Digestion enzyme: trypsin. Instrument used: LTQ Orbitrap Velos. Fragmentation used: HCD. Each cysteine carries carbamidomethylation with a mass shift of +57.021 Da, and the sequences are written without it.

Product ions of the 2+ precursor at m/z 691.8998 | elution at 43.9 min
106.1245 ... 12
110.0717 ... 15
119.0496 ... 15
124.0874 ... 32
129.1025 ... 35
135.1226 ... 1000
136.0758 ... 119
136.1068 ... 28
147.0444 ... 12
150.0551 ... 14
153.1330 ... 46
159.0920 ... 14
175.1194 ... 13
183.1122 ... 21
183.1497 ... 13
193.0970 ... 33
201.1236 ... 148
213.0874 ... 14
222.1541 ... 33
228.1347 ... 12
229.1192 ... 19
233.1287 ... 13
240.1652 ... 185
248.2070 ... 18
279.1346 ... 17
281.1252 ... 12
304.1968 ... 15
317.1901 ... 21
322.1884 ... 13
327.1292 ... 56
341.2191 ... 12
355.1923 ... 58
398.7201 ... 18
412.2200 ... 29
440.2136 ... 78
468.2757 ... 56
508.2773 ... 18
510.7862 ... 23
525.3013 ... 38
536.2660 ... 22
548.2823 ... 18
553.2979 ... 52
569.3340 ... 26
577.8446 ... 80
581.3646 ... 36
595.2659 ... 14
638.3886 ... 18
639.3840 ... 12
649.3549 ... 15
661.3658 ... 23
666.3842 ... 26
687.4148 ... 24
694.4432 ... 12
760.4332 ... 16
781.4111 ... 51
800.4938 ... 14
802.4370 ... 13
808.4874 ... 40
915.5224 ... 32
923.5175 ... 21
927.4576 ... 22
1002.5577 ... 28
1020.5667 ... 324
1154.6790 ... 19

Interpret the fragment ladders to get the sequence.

With a charge of 2+, the precursor at m/z 691.8998 amounts to 1381.785 Da as a neutral molecule.

y series from the C-terminal end, starting value H2O + H+ (19.018):
y1 153.1330: +134.1152 = K(+6.02)
y2 240.1652: +87.0322 = S
y3 355.1923: +115.0271 = D
y4 468.2757: +113.0834 = L/I
y5 581.3646: +113.0889 = L/I
y6 694.4432: +113.0786 = L/I
y7 808.4874: +114.0442 = N
y8 923.5175: +115.0301 = D
y9 1020.5667: +97.0492 = P
y10 1154.6790: +134.1123 = K(+6.02)
What remains between the final y ion and the whole peptide (MH+)? 228.11 = a gap consistent with D + L/I, or E + V

b series (read from the N-terminus; start 1.007, a proton):
b2 229.1192: +228.1119 = a gap consistent with D + L/I, or E + V, or M + P
b ion 802.4370: +573.3178 = a gap of unknown composition
b ion 915.5224: +113.0854 = L/I

Result: <gap 228.1119>K(+6.02)PDNLLLDSK(+6.02), incomplete where a mass is shown. Leu and Ile weigh the same, so both are written L.

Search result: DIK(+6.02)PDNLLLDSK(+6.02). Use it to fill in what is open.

DI weighs 228.111, for the gap of 228.1119.
Calculated mass 1381.786 Da; observed 1381.785 Da.

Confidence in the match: secure
Annotated peaks: 135.1226: y1-H2O | 136.1068: y1-NH3 | 153.1330: y1 | 201.1236: a2 | 222.1541: y2-H2O | 229.1192: b2 | 240.1652: y2 | 327.1292: internal PDN | 341.2191: internal NLL | 355.1923: y3 | 440.2136: internal PDNL | 468.2757: y4 | 510.7862: y9++ | 553.2979: internal PDNLL | 569.3340: y10-NH3++ | 577.8446: y10++ | 581.3646: y5 | 666.3842: internal PDNLLL | 694.4432: y6 | 802.4370: b7 | 808.4874: y7 | 915.5224: b8 | 923.5175: y8 | 1002.5577: y9-H2O | 1020.5667: y9 | 1154.6790: y10